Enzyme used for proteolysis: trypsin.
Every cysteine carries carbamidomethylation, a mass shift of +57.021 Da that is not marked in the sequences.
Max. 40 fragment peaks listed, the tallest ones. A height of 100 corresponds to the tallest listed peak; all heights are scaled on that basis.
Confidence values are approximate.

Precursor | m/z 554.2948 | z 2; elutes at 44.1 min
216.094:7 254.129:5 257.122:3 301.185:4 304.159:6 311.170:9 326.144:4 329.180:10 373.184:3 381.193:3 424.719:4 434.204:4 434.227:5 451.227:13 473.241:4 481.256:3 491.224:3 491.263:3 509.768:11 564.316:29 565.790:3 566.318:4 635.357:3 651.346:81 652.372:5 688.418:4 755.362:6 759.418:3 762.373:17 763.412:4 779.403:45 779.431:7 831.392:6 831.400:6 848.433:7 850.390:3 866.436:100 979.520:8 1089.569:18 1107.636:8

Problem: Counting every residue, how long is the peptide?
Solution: Length: 10 residues.

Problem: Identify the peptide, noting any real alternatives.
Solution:
1. AGLSQSLFER 0.99

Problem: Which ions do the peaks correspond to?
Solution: y7 866.436, y5 651.346, y6 779.403, y4 564.316, y6-NH3 762.373, y3 451.227, y9-H2O^2 509.768, b4 329.180, b4-H2O 311.170, y8 979.520, y7-H2O 848.433, y2 304.159, y3-NH3 434.204, y7-H2O^2 424.719, a4 301.185, y6-H2O^2 381.193, y8-H2O^2 481.256

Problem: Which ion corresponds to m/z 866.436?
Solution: For m/z 866.436, the assignment is y7: the last 7 residues (SQSLFER), charge 1+.

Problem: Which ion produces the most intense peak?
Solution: m/z 866.436 corresponds to y7, i.e. the last 7 residues (SQSLFER), charge 1+.

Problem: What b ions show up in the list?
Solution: b4.